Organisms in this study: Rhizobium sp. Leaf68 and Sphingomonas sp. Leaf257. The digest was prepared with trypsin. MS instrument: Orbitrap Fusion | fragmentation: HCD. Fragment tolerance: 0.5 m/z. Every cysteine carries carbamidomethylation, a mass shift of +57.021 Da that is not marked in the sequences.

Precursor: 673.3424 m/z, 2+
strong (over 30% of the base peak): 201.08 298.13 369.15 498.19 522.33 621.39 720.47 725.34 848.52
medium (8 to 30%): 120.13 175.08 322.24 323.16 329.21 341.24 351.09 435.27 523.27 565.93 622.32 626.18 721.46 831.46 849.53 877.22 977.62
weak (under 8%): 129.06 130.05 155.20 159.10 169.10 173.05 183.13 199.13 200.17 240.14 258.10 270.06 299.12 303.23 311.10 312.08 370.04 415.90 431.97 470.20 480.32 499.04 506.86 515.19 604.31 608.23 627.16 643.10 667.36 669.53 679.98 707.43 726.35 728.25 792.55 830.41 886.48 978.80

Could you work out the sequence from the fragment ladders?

The precursor at m/z 673.3424, charge 2+, has a neutral mass of 1344.670 Da.

y-ion series, C-terminus onward, starting at 19.018 (water plus a proton):
y1 175.08: +156.06 = R
y2 322.24: +147.16 = F
y3 435.27: +113.03 = L/I
y4 522.33: +87.06 = S
y5 621.39: +99.06 = V
y6 720.47: +99.08 = V
y7 848.52: +128.05 = K/Q
y8 977.62: +129.10 = E
From the end of the y ladder to the whole peptide (MH+): 368.06 = a gap (residues unknown)

b series (read from the N-terminus; start 1.007, a proton):
b2 169.10: +168.09 = a gap that could be A + P
b3 298.13: +129.03 = E
b4 369.15: +71.02 = A
b5 498.19: +129.04 = E
b6 626.18: +127.99 = K/Q
b7 725.34: +99.16 = V

Reading, N- to C-terminus: [168.09 Da]EAE(K/Q)VVSLFR (unresolved stretches are given as masses). Read L as L or I.

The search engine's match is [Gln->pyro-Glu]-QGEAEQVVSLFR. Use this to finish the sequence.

- [Gln->pyro-Glu]-QG: calculated 168.053, observed 168.09
Calculated mass 1344.667 Da; observed 1344.670 Da.

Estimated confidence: 99%
Fragment annotation: 522.33 (y4); 621.39 (y5); 720.47 (y6); 848.52 (y7); 369.15 (b4); 298.13 (b3); 498.19 (b5); 725.34 (b7); 322.24 (y2); 175.08 (y1); 626.18 (b6); 435.27 (y3); 721.46 (y6 isotope); 849.53 (y7 isotope); 523.27 (y4 isotope); 977.62 (y8); 622.32 (y5 isotope); 120.13 (F immonium); 351.09 (b4-H2O); 831.46 (y7-NH3); 341.24 (a4); 726.35 (b7 isotope); 608.23 (b6-H2O); 978.80 (y8 isotope); 270.06 (a3); 707.43 (b7-H2O); 499.04 (b5 isotope); 830.41 (y7-H2O); 470.20 (a5); 169.10 (b2); 370.04 (b4 isotope); 627.16 (b6 isotope); 604.31 (y5-NH3)